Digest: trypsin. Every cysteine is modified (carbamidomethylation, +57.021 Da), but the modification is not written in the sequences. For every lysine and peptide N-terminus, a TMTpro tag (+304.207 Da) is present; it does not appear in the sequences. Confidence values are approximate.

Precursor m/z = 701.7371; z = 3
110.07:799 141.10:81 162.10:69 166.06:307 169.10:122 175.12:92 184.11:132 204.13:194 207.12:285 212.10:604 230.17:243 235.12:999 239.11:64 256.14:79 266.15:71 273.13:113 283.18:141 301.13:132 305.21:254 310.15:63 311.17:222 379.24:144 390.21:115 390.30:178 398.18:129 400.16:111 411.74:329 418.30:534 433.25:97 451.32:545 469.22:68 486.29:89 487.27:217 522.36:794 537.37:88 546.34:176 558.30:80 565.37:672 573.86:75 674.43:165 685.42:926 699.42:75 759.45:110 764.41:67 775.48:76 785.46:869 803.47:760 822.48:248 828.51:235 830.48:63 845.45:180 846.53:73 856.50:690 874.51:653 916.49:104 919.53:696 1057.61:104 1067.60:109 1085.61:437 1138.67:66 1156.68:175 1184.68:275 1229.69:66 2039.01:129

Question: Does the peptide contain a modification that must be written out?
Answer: The answer is no.

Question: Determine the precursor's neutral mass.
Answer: That works out to 2102.189 Da: (m/z − 1.00728) × 3.

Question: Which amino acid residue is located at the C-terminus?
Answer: The residue is lysine (K).

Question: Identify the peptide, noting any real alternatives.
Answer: LFHTAPNVPHYAK (99%)

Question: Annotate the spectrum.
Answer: 235.12 internal PH; 685.42 y3; 785.46 b4-H2O; 110.07 imm H; 522.36 y2; 803.47 b4; 919.53 y5; 856.50 b5-H2O; 565.37 b2; 874.51 b5; 212.10 internal PN; 451.32 y1; 418.30 b1; 1085.61 b7; 411.74 y4++; 207.12 internal PH-CO; 1184.68 b8; 305.21 cleaved tag; 822.48 y4; 311.17 internal PNV; 390.30 a1; 1156.68 a8; 674.43 a3; 301.13 internal HY; 184.11 internal PN-CO; 398.18 internal PHY; 169.10 internal AP; 273.13 internal HY-CO; 1067.60 b7-H2O; 1057.61 a7; 486.29 b6++; 537.37 a2; 141.10 internal AP-CO; 775.48 a4; 469.22 internal PHYA; 1229.69 y8; 239.11 internal HT; 310.15 internal HTA